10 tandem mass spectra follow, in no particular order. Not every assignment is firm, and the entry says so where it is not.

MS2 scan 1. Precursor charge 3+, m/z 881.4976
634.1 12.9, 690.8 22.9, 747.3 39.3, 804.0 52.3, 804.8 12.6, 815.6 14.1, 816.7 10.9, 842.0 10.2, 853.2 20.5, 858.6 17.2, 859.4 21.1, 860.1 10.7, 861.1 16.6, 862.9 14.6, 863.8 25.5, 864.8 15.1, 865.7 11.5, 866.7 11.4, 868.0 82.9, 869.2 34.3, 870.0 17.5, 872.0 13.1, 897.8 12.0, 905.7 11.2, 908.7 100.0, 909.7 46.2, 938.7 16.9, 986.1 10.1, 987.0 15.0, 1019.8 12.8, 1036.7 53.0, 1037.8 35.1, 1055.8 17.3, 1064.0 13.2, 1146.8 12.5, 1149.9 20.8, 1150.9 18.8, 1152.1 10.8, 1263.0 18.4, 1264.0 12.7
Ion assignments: [(908.7, "y8"), (1036.7, "y9 +Q"), (1149.9, "y10 +I"), (1263.0, "y11 +L"), (897.8, "b9"), (804.0, "b16^2"), (868.0, "b17^2 +Q"), (859.4, "b17-18^2"), (1064.0, "b20^2 or b11-18"), (909.7, "y8 M+1"), (1037.8, "y9 M+1"), (1150.9, "y10 M+1"), (1264.0, "y11 M+1")]
Call: SGSDLKPLVLAGQ(+0.98)ILIQPFFGGVER [0.55]; SGSDLKPLVLAGQILIQPFFGGVER as its M+1 isotope [0.25]

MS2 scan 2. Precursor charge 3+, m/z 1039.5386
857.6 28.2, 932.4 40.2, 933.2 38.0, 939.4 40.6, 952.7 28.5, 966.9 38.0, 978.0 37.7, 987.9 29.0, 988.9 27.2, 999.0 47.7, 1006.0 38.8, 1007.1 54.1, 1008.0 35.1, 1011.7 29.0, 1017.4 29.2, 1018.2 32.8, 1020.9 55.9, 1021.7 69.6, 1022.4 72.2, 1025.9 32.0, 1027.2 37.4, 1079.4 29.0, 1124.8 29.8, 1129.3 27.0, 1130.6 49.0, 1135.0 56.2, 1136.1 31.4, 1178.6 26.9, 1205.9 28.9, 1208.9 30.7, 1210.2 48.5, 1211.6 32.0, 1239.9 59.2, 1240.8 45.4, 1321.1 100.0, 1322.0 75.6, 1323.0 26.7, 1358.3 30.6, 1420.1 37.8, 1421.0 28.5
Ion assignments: no ion series assigned
Call: no peptide assigned

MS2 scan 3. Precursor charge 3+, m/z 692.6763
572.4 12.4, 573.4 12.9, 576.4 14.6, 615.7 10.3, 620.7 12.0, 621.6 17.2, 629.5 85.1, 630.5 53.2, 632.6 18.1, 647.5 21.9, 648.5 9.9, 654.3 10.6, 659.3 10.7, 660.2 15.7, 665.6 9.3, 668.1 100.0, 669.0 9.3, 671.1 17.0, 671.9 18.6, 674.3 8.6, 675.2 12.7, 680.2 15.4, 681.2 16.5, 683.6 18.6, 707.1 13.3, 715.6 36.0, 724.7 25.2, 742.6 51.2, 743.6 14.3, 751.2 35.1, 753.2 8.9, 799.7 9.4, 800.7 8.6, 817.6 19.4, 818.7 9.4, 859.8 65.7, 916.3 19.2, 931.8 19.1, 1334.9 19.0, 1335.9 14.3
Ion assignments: [(572.4, "y5"), (629.5, "y6 +G"), (742.6, "y7 +L"), (715.6, "y13^2"), (751.2, "y14^2 +A"), (576.4, "b5"), (647.5, "b6 +A"), (817.6, "b8 +GL"), (632.6, "b11^2 +W(+31.99)NN"), (1334.9, "b12 +A"), (668.1, "b12^2"), (724.7, "b13^2 +L"), (753.2, "b14^2 +G"), (621.6, "y11-18^2"), (648.5, "b6 M+1"), (743.6, "y7 M+1"), (818.7, "b8 M+1"), (1335.9, "b12 M+1")]
Call: YLDALAGLW(+31.99)NNALGGNEPR [0.35]

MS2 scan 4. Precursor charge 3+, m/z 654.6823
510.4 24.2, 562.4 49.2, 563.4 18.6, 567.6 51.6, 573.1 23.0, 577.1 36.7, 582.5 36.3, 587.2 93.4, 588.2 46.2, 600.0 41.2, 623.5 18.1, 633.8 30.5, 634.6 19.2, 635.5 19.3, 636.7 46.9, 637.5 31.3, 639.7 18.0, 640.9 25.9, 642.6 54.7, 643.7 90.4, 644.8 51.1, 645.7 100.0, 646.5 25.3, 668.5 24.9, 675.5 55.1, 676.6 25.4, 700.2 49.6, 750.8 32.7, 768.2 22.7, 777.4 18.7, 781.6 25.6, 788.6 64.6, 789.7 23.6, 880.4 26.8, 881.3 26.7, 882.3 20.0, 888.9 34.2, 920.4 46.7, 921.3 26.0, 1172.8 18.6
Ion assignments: [(562.4, "y5"), (675.5, "y6 +L"), (888.9, "y17^2"), (1172.8, "b12"), (587.2, "b12^2"), (643.7, "b13^2 +I"), (700.2, "b14^2 +L"), (750.8, "b15^2 +T"), (788.6, "y7 or y15^2"), (563.4, "y5 M+1"), (676.6, "y6 M+1")]
Call: IAEAEDKTSGGIILTENAK as its M+2 isotope [0.50]

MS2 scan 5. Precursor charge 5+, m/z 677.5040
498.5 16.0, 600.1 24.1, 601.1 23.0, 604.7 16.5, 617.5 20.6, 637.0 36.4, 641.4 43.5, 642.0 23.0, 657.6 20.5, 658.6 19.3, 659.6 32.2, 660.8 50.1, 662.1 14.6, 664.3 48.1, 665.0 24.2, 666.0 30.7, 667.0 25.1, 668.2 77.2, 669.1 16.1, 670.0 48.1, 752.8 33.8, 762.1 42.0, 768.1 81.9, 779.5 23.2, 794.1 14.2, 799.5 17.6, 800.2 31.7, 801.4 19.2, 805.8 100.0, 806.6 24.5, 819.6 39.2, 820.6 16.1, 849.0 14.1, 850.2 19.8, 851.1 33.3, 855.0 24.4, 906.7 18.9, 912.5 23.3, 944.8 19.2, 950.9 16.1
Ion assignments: no ion series assigned
Call: none found

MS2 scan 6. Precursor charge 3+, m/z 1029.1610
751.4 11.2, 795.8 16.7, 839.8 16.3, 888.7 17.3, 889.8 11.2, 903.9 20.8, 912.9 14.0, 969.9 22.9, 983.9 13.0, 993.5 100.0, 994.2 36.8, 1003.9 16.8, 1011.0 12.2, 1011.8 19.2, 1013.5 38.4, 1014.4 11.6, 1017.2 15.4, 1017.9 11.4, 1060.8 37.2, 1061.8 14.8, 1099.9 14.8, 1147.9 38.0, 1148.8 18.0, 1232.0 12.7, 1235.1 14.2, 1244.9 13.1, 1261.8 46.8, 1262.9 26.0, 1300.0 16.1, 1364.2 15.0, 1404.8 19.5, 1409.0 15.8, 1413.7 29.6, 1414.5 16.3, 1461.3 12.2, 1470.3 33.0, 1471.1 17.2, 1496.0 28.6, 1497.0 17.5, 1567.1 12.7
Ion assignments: [(888.7, "y8"), (1003.9, "y9 +D"), (1147.9, "y11 +SG"), (1261.8, "y12 +N"), (1409.0, "y13 +F"), (1496.0, "y14 +S"), (1567.1, "y15 +A"), (839.8, "b16^2"), (1099.9, "b21^2"), (1300.0, "b25^2"), (1470.3, "b28^2 +EVL"), (1244.9, "y12-17"), (1013.5, "y20^2 or b19^2"), (1060.8, "y10 or b9"), (889.8, "y8 M+1"), (1148.8, "y11 M+1"), (1262.9, "y12 M+1"), (1497.0, "y14 M+1")]
Call: KLEEWASSQ(+0.98)TASSLASFNSGDGDVEEVLK [0.40]

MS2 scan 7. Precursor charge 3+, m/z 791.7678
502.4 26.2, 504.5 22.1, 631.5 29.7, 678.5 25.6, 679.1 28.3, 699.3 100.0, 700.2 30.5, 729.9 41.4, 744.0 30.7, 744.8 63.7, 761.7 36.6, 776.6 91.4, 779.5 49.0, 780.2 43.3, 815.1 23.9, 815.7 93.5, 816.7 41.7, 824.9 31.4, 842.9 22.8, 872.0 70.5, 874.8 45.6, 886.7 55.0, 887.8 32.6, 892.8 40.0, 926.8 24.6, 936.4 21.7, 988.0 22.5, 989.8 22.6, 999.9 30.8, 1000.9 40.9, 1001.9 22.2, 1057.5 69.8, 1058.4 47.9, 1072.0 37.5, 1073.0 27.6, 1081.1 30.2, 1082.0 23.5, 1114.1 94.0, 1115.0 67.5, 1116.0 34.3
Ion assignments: [(502.4, "y4"), (631.5, "y5 +E"), (744.8, "y6 +I"), (815.7, "y7 +A"), (886.7, "y8 +A"), (999.9, "y9 +I"), (926.8, "b9"), (744.0, "b15^2"), (779.5, "b16^2 +A"), (815.1, "b17^2 +A"), (936.4, "b19^2 +IE"), (1000.9, "b20^2 +E"), (1057.5, "b21^2 +L"), (678.5, "b14-18^2"), (816.7, "y7 M+1"), (887.8, "y8 M+1")]
Call: VLVADPM(+15.99)LATGGTMIAAIEELIK as its M+1 isotope [0.60]; VLVADPMLATGGTM(+15.99)IAAIEELIK as its M+1 isotope [0.30]

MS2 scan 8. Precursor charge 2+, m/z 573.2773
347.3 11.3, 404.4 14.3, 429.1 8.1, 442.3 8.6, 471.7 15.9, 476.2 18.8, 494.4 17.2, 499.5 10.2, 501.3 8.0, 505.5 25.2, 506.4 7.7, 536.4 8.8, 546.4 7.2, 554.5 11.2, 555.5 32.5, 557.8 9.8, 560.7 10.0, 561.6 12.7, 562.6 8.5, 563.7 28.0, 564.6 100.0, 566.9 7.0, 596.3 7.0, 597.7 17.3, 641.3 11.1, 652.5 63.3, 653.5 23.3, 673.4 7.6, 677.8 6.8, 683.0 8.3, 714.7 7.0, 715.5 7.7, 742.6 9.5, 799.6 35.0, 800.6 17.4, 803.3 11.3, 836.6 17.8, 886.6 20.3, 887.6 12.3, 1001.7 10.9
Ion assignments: [(404.4, "y4"), (505.5, "y5 +T"), (652.5, "y6 +F"), (799.6, "y7 +F"), (886.6, "y8 +S"), (1001.7, "y9 +N(+0.98)"), (501.3, "y9^2"), (494.4, "b5"), (641.3, "b6 +F"), (347.3, "b4 or y3"), (564.6, "precursor-18^2"), (506.4, "y5 M+1"), (653.5, "y6 M+1"), (800.6, "y7 M+1"), (887.6, "y8 M+1")]
Call: SGN(+0.98)SFFTGSLK [0.95]
Residues whose order the peaks leave open: S1-G2, G8-K11

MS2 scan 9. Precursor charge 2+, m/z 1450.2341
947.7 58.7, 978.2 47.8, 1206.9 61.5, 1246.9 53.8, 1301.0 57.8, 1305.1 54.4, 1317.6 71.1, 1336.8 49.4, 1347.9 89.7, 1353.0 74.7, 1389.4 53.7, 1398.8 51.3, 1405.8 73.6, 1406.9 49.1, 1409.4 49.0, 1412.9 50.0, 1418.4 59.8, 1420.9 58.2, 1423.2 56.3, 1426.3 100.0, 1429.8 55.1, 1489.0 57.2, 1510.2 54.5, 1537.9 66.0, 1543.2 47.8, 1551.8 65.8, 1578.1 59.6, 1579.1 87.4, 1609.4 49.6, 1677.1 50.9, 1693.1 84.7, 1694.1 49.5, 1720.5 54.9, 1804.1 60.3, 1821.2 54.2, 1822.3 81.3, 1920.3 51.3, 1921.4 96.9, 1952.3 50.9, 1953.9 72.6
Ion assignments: [(947.7, "y8"), (1246.9, "y11 +GLE"), (1347.9, "y12 +T"), (1578.1, "y14 +TE"), (1693.1, "y15 +D"), (1821.2, "y16 +Q"), (1920.3, "y17 +V"), (1206.9, "b11"), (1952.3, "b18"), (1694.1, "y15 M+1")]
Call: IPEIIGVEQVQDTETGLELTEENVDK as its M+1 isotope [0.60]

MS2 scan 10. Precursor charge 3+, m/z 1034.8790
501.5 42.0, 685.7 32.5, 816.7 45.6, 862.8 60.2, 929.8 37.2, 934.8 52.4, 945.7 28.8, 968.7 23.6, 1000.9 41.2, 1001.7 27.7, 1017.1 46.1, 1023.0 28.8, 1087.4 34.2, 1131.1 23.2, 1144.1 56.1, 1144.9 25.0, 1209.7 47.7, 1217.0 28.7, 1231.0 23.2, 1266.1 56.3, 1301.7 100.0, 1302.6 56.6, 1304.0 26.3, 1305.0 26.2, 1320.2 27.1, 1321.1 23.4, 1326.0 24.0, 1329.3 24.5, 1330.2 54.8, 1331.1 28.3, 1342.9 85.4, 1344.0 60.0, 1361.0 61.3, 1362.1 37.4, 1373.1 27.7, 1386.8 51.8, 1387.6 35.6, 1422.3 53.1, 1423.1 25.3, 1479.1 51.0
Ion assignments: [(501.5, "y5"), (685.7, "y7 +LA"), (816.7, "y8 +M"), (929.8, "y9 +I"), (1000.9, "y10 +A"), (1217.0, "y12 +SE"), (1304.0, "y13 +S"), (1361.0, "y14 +G"), (1329.3, "y28^2"), (1144.1, "b24^2"), (1209.7, "b25^2 +M"), (1266.1, "b26^2 +L"), (1301.7, "b27^2 +A"), (1386.8, "b29^2 +GL"), (1479.1, "b31^2 +AL"), (1001.7, "y10 M+1"), (1305.0, "y13 M+1"), (1362.1, "y14 M+1")]
Call: LFNAPVGDSEQ(+0.98)AIGAGTIGSSEAIMLAGLALK [0.40]; LFN(+0.98)APVGDSEQAIGAGTIGSSEAIMLAGLALK [0.30]

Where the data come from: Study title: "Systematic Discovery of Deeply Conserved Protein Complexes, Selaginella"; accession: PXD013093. Species: Selaginella moellendorffii. Co-fractionation mass spectrometry of a native protein extract from the spike moss Selaginella moellendorffii to discover conserved protein complexes. One extract from green tissue was separated by size exclusion chromatography and by a triple-column ion exchange series, and each fraction was analysed by LC-MS/MS. Peptides were generated by digestion with trypsin. What were the spectra measured on? Orbitrap Fusion Lumos. Low-resolution MS/MS; allow 0.5 m/z on fragment masses.